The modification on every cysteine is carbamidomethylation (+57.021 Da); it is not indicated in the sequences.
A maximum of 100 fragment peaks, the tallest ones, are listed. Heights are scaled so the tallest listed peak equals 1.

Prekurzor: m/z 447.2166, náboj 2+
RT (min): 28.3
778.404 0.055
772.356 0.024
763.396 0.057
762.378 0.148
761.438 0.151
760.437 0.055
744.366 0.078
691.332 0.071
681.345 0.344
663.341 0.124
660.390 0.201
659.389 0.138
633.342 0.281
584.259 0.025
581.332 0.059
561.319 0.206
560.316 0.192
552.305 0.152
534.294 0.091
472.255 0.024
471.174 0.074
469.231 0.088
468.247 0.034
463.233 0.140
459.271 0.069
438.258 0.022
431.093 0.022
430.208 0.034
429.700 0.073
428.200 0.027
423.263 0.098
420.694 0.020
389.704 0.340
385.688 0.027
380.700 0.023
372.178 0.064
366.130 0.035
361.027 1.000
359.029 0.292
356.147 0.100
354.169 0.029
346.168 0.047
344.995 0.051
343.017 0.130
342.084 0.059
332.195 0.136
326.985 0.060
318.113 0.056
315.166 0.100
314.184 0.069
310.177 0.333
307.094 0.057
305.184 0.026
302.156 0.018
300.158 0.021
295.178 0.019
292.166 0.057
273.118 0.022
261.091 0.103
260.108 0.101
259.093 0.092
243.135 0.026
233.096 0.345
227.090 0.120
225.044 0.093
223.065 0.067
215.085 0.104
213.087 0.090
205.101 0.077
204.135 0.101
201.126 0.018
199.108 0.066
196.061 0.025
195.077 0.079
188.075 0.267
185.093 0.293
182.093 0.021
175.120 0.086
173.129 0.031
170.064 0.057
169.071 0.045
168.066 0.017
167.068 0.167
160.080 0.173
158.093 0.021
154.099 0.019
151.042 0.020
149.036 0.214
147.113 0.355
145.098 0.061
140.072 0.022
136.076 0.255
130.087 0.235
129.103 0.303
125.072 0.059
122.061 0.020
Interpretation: DPEELYK
Certainty: near certain
Modifications: none; Formula: C40H60N8O15; Error: +0.9 ppm; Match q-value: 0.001; Protein's organism: Brucella abortus
Annotation: {"147.113": "y(1)", "681.345": "y(5)", "389.704": "y(6)++", "310.177": "y(2)", "129.103": "y(1)-H2O", "185.093": "a(2)", "136.076": "imm(Y)", "130.087": "y(1)-NH3", "552.305": "y(4)", "663.341": "y(5)-H2O", "356.147": "int PEE", "423.263": "y(3)", "534.294": "y(4)-H2O", "213.087": "b(2)", "469.231": "int PEEL", "195.077": "b(2)-H2O", "471.174": "b(4)", "372.178": "int EEL", "292.166": "y(2)-H2O", "778.404": "y(6)", "354.169": "int EEL-H2O", "584.259": "b(5)", "380.700": "y(6)-H2O++"}

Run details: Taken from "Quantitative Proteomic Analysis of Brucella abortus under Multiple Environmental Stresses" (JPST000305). The specimen is from Brucella abortus. The sample: strain: 104-M; material: cells. Peptides were produced with trypsin as the protease. Instrument used: Q Exactive.